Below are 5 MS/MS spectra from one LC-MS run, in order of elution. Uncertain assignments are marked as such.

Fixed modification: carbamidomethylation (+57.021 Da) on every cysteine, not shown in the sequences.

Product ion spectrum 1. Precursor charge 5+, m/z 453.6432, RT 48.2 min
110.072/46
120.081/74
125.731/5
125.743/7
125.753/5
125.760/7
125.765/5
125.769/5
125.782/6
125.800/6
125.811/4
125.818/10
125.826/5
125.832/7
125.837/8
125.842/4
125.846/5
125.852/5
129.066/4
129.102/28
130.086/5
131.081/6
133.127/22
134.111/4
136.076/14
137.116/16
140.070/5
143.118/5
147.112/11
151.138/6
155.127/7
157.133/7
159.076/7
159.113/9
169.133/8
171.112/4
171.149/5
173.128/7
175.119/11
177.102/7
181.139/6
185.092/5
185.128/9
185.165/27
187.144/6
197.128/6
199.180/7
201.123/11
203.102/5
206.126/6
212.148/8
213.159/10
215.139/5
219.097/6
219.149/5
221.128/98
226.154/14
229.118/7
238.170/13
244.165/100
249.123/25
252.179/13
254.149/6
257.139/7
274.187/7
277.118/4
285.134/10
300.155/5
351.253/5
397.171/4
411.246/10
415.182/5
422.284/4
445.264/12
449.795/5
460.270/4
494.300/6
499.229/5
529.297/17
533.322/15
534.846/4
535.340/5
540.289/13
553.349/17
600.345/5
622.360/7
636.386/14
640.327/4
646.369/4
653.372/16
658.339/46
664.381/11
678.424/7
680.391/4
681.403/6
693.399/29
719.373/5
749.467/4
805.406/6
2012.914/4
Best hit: HFVDSHHQKPVNAIIEHVR as its M+1 isotope
Match confidence: probable, 90%
Next best: n/a
Share of listed intensity explained: 20%
Organism: Homo sapiens
Annotation: F immonium at 120.081, H immonium at 110.072, y12-H2O²⁺ at 693.399, y5 at 653.372, y4 at 540.289, y1 at 175.119, y3 at 411.246, b2 at 285.134, y2 at 274.187, a2 at 257.139, y3²⁺ at 206.126, b4 at 499.229

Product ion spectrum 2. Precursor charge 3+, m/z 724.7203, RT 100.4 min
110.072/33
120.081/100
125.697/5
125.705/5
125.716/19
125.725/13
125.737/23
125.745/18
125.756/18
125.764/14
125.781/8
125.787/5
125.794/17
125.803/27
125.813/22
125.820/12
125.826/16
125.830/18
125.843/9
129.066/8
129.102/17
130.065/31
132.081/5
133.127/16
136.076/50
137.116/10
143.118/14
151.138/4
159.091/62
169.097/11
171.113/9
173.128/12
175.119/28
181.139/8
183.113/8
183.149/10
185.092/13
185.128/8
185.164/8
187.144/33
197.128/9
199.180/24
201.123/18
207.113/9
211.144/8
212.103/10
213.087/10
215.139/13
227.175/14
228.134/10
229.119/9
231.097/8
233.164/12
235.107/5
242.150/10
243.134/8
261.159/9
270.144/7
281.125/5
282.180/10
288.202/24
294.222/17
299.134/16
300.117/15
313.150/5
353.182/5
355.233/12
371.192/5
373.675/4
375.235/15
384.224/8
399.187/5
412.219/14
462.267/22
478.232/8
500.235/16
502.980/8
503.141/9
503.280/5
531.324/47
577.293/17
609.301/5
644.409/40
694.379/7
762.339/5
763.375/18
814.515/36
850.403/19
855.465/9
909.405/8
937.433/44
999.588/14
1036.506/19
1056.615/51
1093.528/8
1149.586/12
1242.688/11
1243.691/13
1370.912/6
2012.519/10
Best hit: ETSVTPSNLWGGQGLLGVSIR as its M+1 isotope
Match confidence: probable, 90%
Next best: n/a
Share of listed intensity explained: 28%
Organism: Homo sapiens
Annotation: W immonium at 159.091, y11 at 1056.615, y5 at 531.324, y6 at 644.409, y8 at 814.515, y1 at 175.119, y2 at 288.202, b5-H2O at 500.235, PSN internal at 299.134, y3 at 375.235, b3-H2O at 300.117, y10 at 999.588, PSNL internal at 412.219, y12 iso1 at 1243.691, y12 at 1242.688, b2-H2O at 213.087, b2 at 231.097, PSN-H2O internal at 281.125, b4-H2O at 399.187

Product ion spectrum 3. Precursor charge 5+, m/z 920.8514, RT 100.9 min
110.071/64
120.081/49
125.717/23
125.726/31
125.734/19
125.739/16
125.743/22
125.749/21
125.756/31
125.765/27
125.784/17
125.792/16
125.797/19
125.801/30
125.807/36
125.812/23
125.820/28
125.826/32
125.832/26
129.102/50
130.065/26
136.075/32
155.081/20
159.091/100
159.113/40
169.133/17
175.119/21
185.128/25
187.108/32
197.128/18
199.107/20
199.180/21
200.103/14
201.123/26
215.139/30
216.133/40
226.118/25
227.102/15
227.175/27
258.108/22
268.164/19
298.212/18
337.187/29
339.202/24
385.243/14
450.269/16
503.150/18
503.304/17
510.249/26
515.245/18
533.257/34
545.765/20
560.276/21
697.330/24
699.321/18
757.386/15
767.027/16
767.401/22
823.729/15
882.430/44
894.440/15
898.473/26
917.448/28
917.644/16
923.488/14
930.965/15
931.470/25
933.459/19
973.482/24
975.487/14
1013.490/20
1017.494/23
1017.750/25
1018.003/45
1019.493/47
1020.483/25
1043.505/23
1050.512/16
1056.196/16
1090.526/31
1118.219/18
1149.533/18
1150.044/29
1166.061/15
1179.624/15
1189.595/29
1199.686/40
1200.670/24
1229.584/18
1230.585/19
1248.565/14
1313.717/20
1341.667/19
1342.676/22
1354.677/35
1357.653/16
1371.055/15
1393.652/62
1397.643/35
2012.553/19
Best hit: STSKEPVDFEQWIEKDLVHTEGQLQNEEIVAHDGSATYLR as its M+1 isotope
Match confidence: uncertain, 60%
Next best: n/a
Annotation: W immonium at 159.091, H immonium at 110.071, F immonium at 120.081, y9 at 1019.493, y8 at 882.430, b5 at 533.257, Y immonium at 136.075, y10 at 1090.526, y11 at 1189.595, y9²⁺ at 510.249, y7 at 767.401, b3-H2O at 258.108, y1 at 175.119, y10²⁺ at 545.765, b5-H2O at 515.245, y21²⁺ at 1166.061, b11 at 1248.565

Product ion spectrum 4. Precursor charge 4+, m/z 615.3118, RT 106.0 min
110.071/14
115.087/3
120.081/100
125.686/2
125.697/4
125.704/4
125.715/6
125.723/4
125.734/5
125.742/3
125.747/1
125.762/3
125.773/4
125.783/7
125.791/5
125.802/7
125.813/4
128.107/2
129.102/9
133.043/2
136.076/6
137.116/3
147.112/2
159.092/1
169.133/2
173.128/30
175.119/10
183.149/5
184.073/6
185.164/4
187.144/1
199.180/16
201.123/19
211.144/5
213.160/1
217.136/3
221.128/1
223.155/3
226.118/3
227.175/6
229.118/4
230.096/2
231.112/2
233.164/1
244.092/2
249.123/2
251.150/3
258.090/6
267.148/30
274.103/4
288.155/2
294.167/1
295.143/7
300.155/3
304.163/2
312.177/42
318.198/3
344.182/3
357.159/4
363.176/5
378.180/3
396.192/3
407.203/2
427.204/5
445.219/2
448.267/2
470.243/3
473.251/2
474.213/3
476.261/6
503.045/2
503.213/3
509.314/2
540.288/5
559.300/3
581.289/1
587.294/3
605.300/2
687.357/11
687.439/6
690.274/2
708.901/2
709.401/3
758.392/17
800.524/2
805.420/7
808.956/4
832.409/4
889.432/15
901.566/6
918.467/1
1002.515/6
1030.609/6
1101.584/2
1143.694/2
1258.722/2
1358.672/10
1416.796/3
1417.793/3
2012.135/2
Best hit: FFTVEPQHIPCVLMAFLDHR as its M+1 isotope
Match confidence: probable, 90%
Next best: n/a
Share of listed intensity explained: 65%
Organism: Homo sapiens
Annotation: F immonium at 120.081, y2 at 312.177, TV-CO internal at 173.128, a2 at 267.148, TV internal at 201.123, y6 at 758.392, y7 at 889.432, H immonium at 110.071, y5 at 687.357, y1 at 175.119, y11 at 1358.672, b2 at 295.143, y8 at 1002.515, PC internal at 258.090, PQHI internal at 476.261, IP-CO internal at 183.149, PQH internal at 363.176, y4 at 540.288, y3 at 427.204, IP internal at 211.144, PCV internal at 357.159, VL-CO internal at 185.164, VE internal at 229.118, HI-CO internal at 223.155, PQ internal at 226.118, IPCV internal at 470.243, y5²⁺ at 344.182, b3 at 396.192, b3-H2O at 378.180, HI internal at 251.150, PC-CO internal at 230.096, y9 at 1101.584, FT internal at 249.123, y7²⁺ at 445.219, C(cam) immonium at 133.043, FT-H2O internal at 231.112, y2-H2O at 294.167, VL internal at 213.160, FT-CO internal at 221.128

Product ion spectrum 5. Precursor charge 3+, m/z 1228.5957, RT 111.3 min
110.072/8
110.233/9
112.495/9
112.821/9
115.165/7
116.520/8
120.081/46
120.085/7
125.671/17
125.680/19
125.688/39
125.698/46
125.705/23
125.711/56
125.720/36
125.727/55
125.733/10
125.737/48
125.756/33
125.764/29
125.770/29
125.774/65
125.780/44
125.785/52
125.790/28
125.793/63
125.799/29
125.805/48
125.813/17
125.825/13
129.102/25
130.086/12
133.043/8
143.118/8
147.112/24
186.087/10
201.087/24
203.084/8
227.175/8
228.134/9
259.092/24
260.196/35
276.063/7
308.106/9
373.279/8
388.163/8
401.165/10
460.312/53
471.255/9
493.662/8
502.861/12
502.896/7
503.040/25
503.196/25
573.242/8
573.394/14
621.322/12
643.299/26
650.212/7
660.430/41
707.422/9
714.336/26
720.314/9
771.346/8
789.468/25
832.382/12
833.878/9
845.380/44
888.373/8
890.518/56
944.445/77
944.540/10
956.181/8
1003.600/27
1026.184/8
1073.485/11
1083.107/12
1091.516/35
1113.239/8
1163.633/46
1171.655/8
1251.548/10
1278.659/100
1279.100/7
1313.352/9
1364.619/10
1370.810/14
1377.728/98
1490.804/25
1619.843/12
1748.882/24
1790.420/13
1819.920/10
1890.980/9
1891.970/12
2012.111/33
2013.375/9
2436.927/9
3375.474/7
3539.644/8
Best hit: KNDIGDAMVFCLNNAEAAEEIVDCITESLSILK as its M+1 isotope
Match confidence: probable, 90%
Next best: n/a
Share of listed intensity explained: 48%
Organism: Homo sapiens
Annotation: y11 at 1278.659, y12 at 1377.728, b9 at 944.445, y8 at 890.518, y4 at 460.312, y10 at 1163.633, F immonium at 120.081, b8 at 845.380, y6 at 660.430, b10 at 1091.516, y2 at 260.196, y9 at 1003.600, b7 at 714.336, b6 at 643.299, y13 at 1490.804, y1-H2O at 129.102, y7 at 789.468, EE internal at 259.092, y1 at 147.112, y15 at 1748.882, AE internal at 201.087, y5 at 573.394, y1-NH3 at 130.086, b15²⁺ at 832.382, y14 at 1619.843, y17 iso1 at 1891.970, DIGD internal at 401.165, NA internal at 186.087, y16 at 1819.920, b12 at 1364.619, b11 at 1251.548, b4 at 471.255, FC internal at 308.106, LN internal at 228.134, y17 at 1890.980, y3 at 373.279, IL internal at 227.175, C(cam) immonium at 133.043, AM internal at 203.084, CLN internal at 388.163, DC internal at 276.063

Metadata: Species of origin: Homo sapiens. Experimental condition: material: Burkitt lymphoma cells; extract: whole proteome; method: Q Exactive LC-MS/MS. The peptides come from proteins digested with trypsin. Note that fragmentation was by HCD.